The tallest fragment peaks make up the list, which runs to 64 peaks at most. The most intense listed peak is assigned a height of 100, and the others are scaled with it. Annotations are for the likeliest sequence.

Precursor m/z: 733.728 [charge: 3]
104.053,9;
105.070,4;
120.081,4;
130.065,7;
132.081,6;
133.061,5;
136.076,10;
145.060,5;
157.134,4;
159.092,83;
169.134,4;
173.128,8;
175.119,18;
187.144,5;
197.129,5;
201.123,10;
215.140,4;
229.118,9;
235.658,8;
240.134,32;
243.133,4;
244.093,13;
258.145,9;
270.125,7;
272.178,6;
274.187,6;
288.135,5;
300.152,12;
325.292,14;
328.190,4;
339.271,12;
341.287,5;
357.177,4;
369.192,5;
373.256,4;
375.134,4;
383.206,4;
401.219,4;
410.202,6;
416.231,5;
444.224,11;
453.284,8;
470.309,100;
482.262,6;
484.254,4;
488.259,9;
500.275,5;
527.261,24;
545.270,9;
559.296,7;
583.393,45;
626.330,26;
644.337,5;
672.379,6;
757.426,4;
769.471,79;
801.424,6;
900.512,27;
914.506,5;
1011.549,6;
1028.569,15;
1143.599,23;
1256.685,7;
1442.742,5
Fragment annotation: 175.12 = y1+; 274.19 = y2+; 373.26 = y3+; 470.31 = y4+; 235.66 = y4++; 583.39 = y5+; 769.47 = y6+; 900.51 = y7+; 1028.57 = y8+; 1143.60 = y9+; 1256.69 = y10+; 1442.74 = y12+; 145.06 = b1+; 258.15 = b2+; 444.22 = b3+; 545.27 = b4+; 644.34 = b5+; 757.43 = b6+; 453.28 = y4-NH3+; 1011.55 = y8-NH3+; 240.13 = b2-H2O+; 527.26 = b4-H2O+; 626.33 = b5-H2O+; 416.23 = a3+; 169.13 = int PV-CO; 173.13 = int TV-CO; 197.13 = int PV; 201.12 = int TV; 229.12 = int LD; 244.09 = int DQ; 270.13 = int WT-H2O; 288.14 = int WT; 357.18 = int IDQ; 375.13 = int DQM; 383.21 = int LWT-H2O; 401.22 = int LWT; 104.05 = M immonium; 159.09 = W immonium
Interpretation: [+43.0058]-TLWTVLDAIDQMWLPVVR
Confidence in the match: confident, 99%
PTMs: carbamylation on the N-terminus; Elemental formula: C102H159N25O27S; Matched intensity: 80%; Cleavages seen: 16 of 17; Order not fixed by the main ion series: D7-A8
Likely co-fragmented peptide: VGAGAPVYMAAVLEYLTAEILELAGNAAR [z=4] - 488.26 = y5+; 559.30 = y6+; 672.38 = y7+; 801.42 = y8+; 914.51 = y9+

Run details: The sample was obtained from Homo sapiens. Experimental condition: material: cell line; strain: KURAMOCHI. Cleaved with trypsin. Spectra were acquired by HCD fragmentation.